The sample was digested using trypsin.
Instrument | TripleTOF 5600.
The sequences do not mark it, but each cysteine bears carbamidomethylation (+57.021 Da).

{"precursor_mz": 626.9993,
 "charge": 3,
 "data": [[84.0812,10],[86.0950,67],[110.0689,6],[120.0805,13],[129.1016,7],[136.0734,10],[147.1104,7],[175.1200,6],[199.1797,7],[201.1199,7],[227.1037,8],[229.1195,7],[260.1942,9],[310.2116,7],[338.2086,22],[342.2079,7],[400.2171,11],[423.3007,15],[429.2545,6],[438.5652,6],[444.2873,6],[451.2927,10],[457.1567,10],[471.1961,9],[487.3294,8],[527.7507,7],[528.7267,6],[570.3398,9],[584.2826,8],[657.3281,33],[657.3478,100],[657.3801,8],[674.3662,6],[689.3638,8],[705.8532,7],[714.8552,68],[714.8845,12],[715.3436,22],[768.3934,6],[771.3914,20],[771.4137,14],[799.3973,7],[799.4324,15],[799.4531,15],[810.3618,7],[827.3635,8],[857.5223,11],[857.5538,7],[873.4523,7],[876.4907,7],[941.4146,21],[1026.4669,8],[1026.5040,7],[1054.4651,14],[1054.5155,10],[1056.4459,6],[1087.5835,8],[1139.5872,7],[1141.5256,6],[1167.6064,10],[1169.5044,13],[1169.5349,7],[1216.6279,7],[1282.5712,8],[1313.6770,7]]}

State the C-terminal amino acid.
K, lysine.

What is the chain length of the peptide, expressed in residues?
Residues: 16.

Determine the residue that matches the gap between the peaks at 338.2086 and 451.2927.
Subtraction gives 113.0841, which matches the residue mass of leucine or isoleucine (L/I) (113.0841).

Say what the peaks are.
y11 2+ 657.3478, y12 2+ 714.8552, L/I immonium 86.0950, b3 338.2086, y13 2+ 771.3914, a4 423.3007, y7 857.5223, K-NH3 immonium 84.0812, internal DPED 457.1567, b4 451.2927, y2 260.1942, y9 1087.5835, y4 487.3294, internal PE 227.1037, y10 1216.6279, y1 147.1104, internal ID 229.1195, y12-H2O 2+ 705.8532, y11 1313.6770, y1-H2O 129.1016, a3 310.2116

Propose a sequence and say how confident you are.
* [-17.0265]-QLLIDPEDDVRDNILK	99%

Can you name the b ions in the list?
b3 and b4.

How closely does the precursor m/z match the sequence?
We calculate m/z 626.9984, so the error is +1.4 ppm.